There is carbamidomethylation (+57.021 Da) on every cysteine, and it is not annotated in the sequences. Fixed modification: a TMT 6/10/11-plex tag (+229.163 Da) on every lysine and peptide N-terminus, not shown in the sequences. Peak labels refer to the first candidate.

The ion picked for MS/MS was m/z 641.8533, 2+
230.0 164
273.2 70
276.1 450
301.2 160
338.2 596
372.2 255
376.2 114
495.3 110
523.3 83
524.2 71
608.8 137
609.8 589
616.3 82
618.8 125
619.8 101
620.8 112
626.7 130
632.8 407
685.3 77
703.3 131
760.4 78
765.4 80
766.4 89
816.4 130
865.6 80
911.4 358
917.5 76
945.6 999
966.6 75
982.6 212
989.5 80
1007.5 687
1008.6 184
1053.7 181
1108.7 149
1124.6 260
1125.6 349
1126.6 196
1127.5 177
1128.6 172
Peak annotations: 338.2 -> y(2) +YR, 911.4 -> y(7), 301.2 -> b(1) +A, 372.2 -> b(2) +A, 616.3 -> b(4) +PF, 703.3 -> b(5) +S, 816.4 -> b(6) +L, 945.6 -> b(7) +E, 685.3 -> b(5)-H2O, 273.2 -> a(1), 917.5 -> a(7), 632.8 -> prec-H2O²⁺
Call: AAPFSLEYR
P(correct): 95%
PTMs: only the fixed ones | Formula: C57[13C]4H92N13[15N]O16 | Calculated mass: 1281.6920 Da | Backbone bonds with an ion: 6 of 8 | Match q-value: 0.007 | Protein's organism: Homo sapiens | Neutral mass: 1281.692 Da | Order not shown by the fragments: P3-F4, Y8-R9

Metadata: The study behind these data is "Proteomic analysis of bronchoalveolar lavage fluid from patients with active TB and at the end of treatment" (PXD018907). Sample species: Homo sapiens. Sample details: material: bronchoalveolar lavage fluid supernatant; mixed groups: active TB pretreatment and end of treatment in one TMT set; extract: albumin and IgG depleted, C18 StageTip fractionated peptides; fraction: fraction 5. Cleavage enzyme: trypsin. Instrument: Orbitrap Fusion Lumos, CID. The fragment scans are low resolution (about ±0.5 m/z).